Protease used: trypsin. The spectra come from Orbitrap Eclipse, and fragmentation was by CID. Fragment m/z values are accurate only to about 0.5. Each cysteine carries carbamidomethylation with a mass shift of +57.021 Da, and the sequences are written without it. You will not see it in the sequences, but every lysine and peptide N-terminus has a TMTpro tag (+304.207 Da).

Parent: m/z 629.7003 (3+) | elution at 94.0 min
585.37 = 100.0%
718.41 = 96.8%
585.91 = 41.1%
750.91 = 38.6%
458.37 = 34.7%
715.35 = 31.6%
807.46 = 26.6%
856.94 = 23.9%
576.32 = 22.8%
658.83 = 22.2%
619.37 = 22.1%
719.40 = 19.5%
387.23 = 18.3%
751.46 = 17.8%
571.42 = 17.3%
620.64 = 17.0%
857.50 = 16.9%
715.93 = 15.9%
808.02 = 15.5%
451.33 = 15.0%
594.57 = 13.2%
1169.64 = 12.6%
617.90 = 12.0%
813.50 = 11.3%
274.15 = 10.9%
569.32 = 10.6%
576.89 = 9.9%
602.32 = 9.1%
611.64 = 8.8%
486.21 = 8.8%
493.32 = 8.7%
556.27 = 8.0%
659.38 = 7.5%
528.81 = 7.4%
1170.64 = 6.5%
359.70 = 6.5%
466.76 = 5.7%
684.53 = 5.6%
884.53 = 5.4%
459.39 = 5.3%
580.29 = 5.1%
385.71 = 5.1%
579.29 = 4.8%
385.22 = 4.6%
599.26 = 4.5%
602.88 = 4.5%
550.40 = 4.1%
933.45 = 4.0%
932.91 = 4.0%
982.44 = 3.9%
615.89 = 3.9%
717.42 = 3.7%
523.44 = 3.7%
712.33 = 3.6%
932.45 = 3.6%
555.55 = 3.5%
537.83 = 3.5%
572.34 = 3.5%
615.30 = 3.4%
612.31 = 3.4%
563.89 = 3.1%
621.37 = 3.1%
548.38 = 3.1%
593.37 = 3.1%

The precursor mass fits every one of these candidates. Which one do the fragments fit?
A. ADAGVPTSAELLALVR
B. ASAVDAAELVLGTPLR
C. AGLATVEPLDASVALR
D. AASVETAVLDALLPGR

Answer: A (ADAGVPTSAELLALVR). The number of matched b and y ions is 12 for A, 2 for B, 6 for C and 1 for D.

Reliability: very high
Marked peaks:
585.37	y11++
718.41	b5
750.91	b13++
458.37	y4
715.35	b12++
807.46	b14++
856.94	b15++
576.32	y11-H2O++
658.83	b11++
619.37	b4
719.40	b5 iso1
387.23	y3
571.42	y5
1169.64	y11
813.50	y7
274.15	y2
602.32	b10++
486.21	y9++
493.32	b8-H2O++
1170.64	y11 iso1
684.53	y6
884.53	y8
459.39	y4 iso1
537.83	b9++
572.34	y5 iso1
593.37	b10-H2O++